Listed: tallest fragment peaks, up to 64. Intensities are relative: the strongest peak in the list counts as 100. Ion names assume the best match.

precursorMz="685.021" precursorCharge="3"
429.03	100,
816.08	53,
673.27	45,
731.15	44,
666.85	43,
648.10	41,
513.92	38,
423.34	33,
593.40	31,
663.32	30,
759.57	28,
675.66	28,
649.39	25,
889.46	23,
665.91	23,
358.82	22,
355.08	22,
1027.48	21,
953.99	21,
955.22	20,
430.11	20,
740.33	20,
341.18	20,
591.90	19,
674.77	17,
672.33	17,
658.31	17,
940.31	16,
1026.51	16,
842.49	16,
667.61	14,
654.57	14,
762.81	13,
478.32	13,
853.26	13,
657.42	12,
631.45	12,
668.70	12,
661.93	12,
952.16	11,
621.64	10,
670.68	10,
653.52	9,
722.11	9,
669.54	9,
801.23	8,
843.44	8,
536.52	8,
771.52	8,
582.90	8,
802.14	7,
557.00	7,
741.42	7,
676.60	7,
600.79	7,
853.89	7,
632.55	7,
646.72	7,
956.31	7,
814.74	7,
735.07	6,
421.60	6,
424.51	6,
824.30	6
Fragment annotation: {"341.18": "b3", "423.34": "y3", "424.51": "y3 isotope", "478.32": "b9^2+", "513.92": "b10^2+", "591.90": "b12-18^2+", "593.40": "y5", "600.79": "b12^2+", "657.42": "b13^2+", "731.15": "b14^2+", "740.33": "y6", "741.42": "y6 isotope", "759.57": "b15^2+", "771.52": "b7", "816.08": "b16^2+", "824.30": "b8-18", "842.49": "b8", "843.44": "b8 isotope", "853.26": "y7", "889.46": "b17^2+", "953.99": "b18^2+", "1026.51": "b10", "1027.48": "y9"}
Possible peptides:
- (cam)-VPSTEAEALASSLM(ox)GLFEK | 60%
Observed mass: 2052.041 Da

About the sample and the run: Sampled organism(s): Mus musculus. Recorded for this sample: run type: fraction series; material: bone marrow-derived macrophage conditioned medium; medium: serum-free medium; time: 24 hours culture; extract: SDS-PAGE gel slices, in-gel trypsin digest. Cleaved with trypsin. The instrument in this experiment was LTQ Orbitrap. Fragment tolerance: 0.5 m/z.